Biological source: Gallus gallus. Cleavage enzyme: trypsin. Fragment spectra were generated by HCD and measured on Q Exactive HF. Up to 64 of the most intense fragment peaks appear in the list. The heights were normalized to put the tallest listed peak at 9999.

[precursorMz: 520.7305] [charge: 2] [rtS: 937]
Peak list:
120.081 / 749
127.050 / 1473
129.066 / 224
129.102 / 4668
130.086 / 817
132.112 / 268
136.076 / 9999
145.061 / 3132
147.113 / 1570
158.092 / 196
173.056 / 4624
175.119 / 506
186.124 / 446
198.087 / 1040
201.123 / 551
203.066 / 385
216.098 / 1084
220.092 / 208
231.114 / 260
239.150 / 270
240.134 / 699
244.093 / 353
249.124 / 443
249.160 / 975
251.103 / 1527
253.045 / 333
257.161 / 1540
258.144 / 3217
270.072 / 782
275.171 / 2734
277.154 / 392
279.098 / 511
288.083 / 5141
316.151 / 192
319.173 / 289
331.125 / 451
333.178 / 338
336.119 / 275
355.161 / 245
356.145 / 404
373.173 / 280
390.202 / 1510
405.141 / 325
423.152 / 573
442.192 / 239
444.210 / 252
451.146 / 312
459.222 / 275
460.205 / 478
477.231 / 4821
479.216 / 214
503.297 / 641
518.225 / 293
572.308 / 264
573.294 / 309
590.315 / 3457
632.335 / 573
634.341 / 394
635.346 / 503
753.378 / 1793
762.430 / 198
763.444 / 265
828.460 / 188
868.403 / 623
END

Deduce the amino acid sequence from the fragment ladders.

With m/z 520.7305 and charge 2+, the precursor has a neutral mass of 1039.446 Da.

For the y series, read from the C-terminus and start from water plus a proton (19.018):
y1 147.113: +128.095 = K
y2 275.171: +128.058 = Q
y3 390.202: +115.031 = D
y4 477.231: +87.029 = S
y5 590.315: +113.084 = L/I
y6 753.378: +163.063 = Y
y7 868.403: +115.025 = D
Final y -> MH+: 172.05 = possibly D + G (order not shown)

We read the b series from the N-terminus, starting from a proton (1.007):
b2 173.056: +172.049 = possibly D + G (order not shown)
b3 288.083: +115.027 = D
b4 451.146: +163.063 = Y

Result: (172.049 Da)DYLSDQK, incomplete where a mass is shown. L = Leu or Ile.

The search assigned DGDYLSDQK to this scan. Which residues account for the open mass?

The gap of 172.049 is DG, calculated 172.048.
Its calculated mass is 1039.446 Da, and the precursor gives 1039.446.

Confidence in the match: very strong, 99%
Peak assignments:
129.102 → y1-H2O
130.086 → y1-NH3
136.076 → imm(Y)
145.061 → a2
147.113 → y1
173.056 → b2
201.123 → int LS
203.066 → int SD
216.098 → int DQ-CO
244.093 → int DQ
249.160 → int YL-CO
251.103 → int DY-CO
257.161 → y2-H2O
258.144 → y2-NH3
270.072 → b3-H2O
275.171 → y2
277.154 → int YL
279.098 → int DY
288.083 → b3
316.151 → int LSD
331.125 → int SDQ
336.119 → int GDY
373.173 → y3-NH3
390.202 → y3
423.152 → a4
444.210 → int LSDQ
451.146 → b4
459.222 → y4-H2O
460.205 → y4-NH3
477.231 → y4
479.216 → int DYLS
572.308 → y5-H2O
573.294 → y5-NH3
590.315 → y5
753.378 → y6
868.403 → y7